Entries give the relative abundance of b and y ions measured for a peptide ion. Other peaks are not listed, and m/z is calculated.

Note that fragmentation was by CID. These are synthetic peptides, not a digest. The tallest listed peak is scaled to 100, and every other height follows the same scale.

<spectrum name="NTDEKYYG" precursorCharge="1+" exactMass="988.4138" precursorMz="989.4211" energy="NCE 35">
<m_z>331.125 460.167 530.261 588.262 659.304 751.326 774.330 875.378 914.389</m_z>
<abundance>2.0 19.0 9.0 18.0 10.0 100.0 5.0 1.0 72.0</abundance>
<ion>"b3" "b4" "y4" "b5" "y5" "b6" "y6" "y7" "b7"</ion>
</spectrum>

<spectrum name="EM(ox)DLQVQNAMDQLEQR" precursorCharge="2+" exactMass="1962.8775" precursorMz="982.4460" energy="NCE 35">
<m_z>303.178 392.112 432.220 505.196 545.304 552.759 616.788 633.255 673.363 730.352 732.323 786.894 788.390 844.407 860.382 917.925 919.430 974.425 990.467 1045.462 1104.510 1176.502 1232.569 1291.529 1331.637 1419.588 1459.696 1532.672 1572.780 1661.715 1687.807 1789.773</m_z>
<abundance>14.0 3.0 33.0 7.0 34.0 1.0 9.0 10.0 43.0 10.0 24.0 4.0 84.0 4.0 19.0 4.0 65.0 6.0 41.0 14.0 95.0 19.0 100.0 14.0 76.0 9.0 38.0 14.0 5.0 9.0 6.0 6.0</abundance>
<ion>"y2" "b3" "y3" "b4" "y4" "y9++" "y10++" "b5" "y5" "y12++" "b6" "y13++" "y6" "y14++" "b7" "y15++" "y7" "b8" "y8" "b9" "y9" "b10" "y10" "b11" "y11" "b12" "y12" "b13" "y13" "b14" "y14" "b15"</ion>
</spectrum>

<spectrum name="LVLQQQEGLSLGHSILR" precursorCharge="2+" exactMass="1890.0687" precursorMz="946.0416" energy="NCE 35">
<m_z>288.203 326.244 401.287 454.302 488.319 498.303 526.814 582.361 591.336 625.378 682.399 702.386 710.420 719.394 783.423 795.484 839.965 882.516 889.500 896.484 995.600 1009.568 1052.621 1096.600 1181.664 1209.684 1266.705 1309.722 1403.764 1437.781 1490.796 1565.839 1603.880 1678.923 1716.964</m_z>
<abundance>3.0 2.0 6.0 4.0 24.0 2.0 1.0 8.0 1.0 20.0 76.0 3.0 19.0 6.0 16.0 34.0 100.0 79.0 7.0 7.0 14.0 13.0 70.0 6.0 38.0 5.0 2.0 32.0 17.0 20.0 4.0 5.0 4.0 1.0 10.0</abundance>
<ion>"y2" "b3" "y3" "b4" "y4" "y9++" "y10++" "b5" "y11++" "y5" "y6" "b13++" "b6" "y13++" "y14++" "y7" "y15++" "y8" "y16++" "b8" "y9" "b9" "y10" "b10" "y11" "b11" "b12" "y12" "b13" "y13" "b14" "y14" "b15" "y15" "b16"</ion>
</spectrum>

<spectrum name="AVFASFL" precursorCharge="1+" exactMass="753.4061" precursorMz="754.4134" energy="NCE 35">
<m_z>318.181 366.202 389.218 437.239 476.250 584.308 623.319 683.376</m_z>
<abundance>4.2 2.8 14.1 7.0 25.3 35.2 100.0 4.2</abundance>
<ion>"b3" "y3" "b4" "y4" "b5" "y5" "b6" "y6"</ion>
</spectrum>